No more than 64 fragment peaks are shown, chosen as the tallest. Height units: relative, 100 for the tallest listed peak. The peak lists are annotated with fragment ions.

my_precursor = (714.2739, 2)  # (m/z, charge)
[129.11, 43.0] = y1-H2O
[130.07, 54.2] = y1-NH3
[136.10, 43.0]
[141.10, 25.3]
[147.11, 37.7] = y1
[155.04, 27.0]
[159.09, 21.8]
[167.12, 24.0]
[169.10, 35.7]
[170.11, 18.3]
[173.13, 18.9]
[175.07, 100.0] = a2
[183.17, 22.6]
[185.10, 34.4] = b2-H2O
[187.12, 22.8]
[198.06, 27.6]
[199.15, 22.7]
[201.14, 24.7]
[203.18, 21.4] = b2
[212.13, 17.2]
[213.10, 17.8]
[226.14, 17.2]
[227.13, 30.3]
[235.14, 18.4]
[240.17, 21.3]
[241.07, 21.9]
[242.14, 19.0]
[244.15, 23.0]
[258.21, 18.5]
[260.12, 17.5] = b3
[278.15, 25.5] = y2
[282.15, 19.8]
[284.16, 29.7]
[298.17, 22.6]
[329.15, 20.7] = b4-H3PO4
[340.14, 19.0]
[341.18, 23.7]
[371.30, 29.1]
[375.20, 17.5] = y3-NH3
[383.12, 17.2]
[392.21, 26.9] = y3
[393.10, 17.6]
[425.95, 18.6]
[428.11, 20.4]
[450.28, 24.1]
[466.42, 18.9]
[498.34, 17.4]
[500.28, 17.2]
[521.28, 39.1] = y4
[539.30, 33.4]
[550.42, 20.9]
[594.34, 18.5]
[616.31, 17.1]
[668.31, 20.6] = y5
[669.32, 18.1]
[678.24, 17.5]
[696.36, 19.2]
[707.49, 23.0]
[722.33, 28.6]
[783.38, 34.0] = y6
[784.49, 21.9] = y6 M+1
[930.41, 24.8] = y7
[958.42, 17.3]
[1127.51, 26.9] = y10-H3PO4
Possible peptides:
* MAGS(ph)AFDFENMK: 99%
Formula: C58H87N14O22PS2
Monoisotopic mass: 1426.5298 Da
Explained intensity: 35%
Protein's organism: Mus musculus
Precursor neutral mass: 1426.533 Da

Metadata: In terms of species, the sample is from Mus musculus. Instrument: Orbitrap Fusion Lumos. Fragments were measured at unit resolution, so match them within 0.5 m/z.